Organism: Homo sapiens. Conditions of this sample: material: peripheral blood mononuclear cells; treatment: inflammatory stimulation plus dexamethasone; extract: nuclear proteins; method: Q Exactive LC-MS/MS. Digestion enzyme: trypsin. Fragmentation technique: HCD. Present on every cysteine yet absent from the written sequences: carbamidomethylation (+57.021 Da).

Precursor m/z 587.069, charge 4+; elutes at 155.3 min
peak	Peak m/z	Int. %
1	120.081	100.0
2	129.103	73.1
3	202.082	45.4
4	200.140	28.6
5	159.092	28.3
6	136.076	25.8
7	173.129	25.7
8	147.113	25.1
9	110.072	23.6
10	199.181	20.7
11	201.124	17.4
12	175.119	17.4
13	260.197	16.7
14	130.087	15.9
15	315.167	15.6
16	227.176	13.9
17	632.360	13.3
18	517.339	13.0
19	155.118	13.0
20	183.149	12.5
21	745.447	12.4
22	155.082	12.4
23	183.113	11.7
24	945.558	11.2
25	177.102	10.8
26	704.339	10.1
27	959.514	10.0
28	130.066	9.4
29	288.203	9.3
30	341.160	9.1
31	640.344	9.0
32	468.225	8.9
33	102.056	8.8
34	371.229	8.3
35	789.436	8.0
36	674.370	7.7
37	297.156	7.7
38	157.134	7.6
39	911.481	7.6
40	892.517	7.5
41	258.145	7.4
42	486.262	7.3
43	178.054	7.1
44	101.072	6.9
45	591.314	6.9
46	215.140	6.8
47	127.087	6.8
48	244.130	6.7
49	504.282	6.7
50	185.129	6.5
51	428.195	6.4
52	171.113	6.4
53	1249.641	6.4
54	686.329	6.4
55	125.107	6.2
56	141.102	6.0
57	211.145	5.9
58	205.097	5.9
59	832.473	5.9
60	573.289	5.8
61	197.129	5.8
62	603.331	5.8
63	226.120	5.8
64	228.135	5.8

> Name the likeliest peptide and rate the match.
#1 LSNLPGWSLKDGNAFLDKELK (confidence 0.99)

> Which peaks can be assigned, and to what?
102.056: imm(E)
120.081: imm(F)
129.103: y1-H2O
130.087: y1-NH3
147.113: y1
159.092: imm(W)
173.129: a2
183.113: b2-H2O
201.124: b2
260.197: y2
297.156: b3-H2O
315.167: b3
341.160: internal-PGW
371.229: y3-H2O
428.195: internal-PGWS
504.282: internal-FLDK
517.339: y4
632.360: y5
745.447: y6
789.436: y14++
892.517: y7
959.514: y17++
1249.641: y11